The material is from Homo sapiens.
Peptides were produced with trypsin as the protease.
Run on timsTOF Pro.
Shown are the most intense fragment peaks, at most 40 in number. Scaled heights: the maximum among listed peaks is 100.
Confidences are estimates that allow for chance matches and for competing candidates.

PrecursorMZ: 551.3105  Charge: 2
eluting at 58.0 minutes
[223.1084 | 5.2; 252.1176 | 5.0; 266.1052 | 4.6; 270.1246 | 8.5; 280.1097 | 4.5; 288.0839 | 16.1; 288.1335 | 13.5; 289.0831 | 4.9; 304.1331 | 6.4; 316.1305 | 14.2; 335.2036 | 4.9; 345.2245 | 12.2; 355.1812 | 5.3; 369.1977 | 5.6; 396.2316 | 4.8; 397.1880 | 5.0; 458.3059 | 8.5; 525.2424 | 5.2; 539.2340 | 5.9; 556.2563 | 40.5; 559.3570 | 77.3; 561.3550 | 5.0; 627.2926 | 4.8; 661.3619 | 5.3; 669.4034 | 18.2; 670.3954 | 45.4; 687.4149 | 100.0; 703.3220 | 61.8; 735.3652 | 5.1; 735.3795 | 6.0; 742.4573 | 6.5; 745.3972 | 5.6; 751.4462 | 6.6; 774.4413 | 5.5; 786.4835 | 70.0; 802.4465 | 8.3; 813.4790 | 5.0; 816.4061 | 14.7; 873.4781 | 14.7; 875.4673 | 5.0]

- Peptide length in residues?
  Peptide length = 9 residues.

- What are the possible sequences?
  EWVQTIGLR
ID confidence: very high
Runners-up: none

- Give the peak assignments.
  y(6) at 687.4149; y(5) at 559.3570; y(7) at 786.4835; y(6)-H2O at 669.4034; b(2) at 316.1305; a(2) at 288.1335; y(3) at 345.2245; y(4) at 458.3059; b(4)-H2O at 525.2424; b(3)-H2O at 397.1880; y(6)-H2O^2 at 335.2036

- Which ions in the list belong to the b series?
  b2.

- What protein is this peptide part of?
  Serine/threonine-protein kinase MRCK beta (CDC42BPB, Q9Y5S2), residues 1493 to 1501.

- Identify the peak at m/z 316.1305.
  m/z 316.1305 corresponds to b(2), i.e. the first 2 residues (EW), charge 1+.

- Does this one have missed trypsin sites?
  No missed sites.